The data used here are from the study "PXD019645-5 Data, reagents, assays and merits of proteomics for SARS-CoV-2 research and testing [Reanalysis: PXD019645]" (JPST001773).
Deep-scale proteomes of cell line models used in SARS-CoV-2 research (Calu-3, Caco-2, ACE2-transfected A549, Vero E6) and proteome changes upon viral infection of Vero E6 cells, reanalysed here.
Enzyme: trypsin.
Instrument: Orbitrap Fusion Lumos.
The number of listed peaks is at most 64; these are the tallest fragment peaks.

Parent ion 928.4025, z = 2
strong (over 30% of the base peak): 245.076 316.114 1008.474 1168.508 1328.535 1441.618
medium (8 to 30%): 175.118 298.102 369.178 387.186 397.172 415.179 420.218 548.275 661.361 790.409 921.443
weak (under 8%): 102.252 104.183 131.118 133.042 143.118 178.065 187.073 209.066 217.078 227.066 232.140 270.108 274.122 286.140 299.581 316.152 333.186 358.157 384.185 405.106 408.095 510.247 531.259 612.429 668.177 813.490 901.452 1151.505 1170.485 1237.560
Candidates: {"EDAVLC[+57.0215]C[+57.0215]SMELQSTGR": "near certain, 99%"}
Mods: carbamidomethylation on C6 and carbamidomethylation on C7; Monoisotopic mass: 1854.7910 Da; Error: -0.3 ppm; Intensity explained: 85%; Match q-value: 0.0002; Neutral mass: 1854.790 Da
Annotation: imm(C(cam)) (133.04), y1 (175.12), DA internal (187.07), a2 (217.08), b2-H2O (227.07), y2 (232.14), b2 (245.08), LC[+57.0215] internal (274.12), DAV internal (286.14), b3-H2O (298.10), b3 (316.11), y3 (333.19), a4 (387.19), b4-H2O (397.17), b4 (415.18), y4 (420.22), y5 (548.28), y6 (661.36), y7 (790.41), y8 (921.44), y9 (1008.47), y10 (1168.51), y11 (1328.54), y12 (1441.62)